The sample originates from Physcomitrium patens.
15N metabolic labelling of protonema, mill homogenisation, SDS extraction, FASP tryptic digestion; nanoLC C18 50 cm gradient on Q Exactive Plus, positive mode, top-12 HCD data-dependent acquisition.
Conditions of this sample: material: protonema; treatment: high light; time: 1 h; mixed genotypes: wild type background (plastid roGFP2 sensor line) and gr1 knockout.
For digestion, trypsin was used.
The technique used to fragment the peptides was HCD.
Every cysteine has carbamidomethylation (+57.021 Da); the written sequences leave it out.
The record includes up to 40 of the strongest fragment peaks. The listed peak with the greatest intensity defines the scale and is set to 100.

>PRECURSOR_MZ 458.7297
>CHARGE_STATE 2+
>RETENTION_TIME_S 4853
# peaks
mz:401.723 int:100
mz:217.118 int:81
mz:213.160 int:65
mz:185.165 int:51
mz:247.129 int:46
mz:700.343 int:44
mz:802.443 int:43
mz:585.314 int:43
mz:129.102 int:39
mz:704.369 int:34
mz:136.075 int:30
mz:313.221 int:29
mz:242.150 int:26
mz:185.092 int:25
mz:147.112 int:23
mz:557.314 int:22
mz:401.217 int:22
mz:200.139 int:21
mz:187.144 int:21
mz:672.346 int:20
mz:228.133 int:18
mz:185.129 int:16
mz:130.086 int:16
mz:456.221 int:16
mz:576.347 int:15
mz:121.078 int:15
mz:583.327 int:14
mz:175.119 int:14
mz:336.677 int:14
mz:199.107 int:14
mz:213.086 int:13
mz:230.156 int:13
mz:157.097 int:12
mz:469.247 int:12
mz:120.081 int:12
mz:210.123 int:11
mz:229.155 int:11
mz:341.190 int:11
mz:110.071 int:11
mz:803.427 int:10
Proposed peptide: DPSRPFPT
Confidence: 98%
Alternative assignments: none
Formula: C41H61N11O13
Error: -0.2 ppm
Matched intensity: 31%
Bond coverage: 4 of 7
Neutral mass: 915.445 Da
Identified fragments: Imm-F at 120.081 | a2 at 185.092 | y2-H2O at 199.107 | b2 at 213.086 | y2 at 217.118 | y7²⁺ at 401.217 | b4 at 456.221 | internal PSRPF at 585.314 | a6 at 672.346 | b6 at 700.343 | y6 at 704.369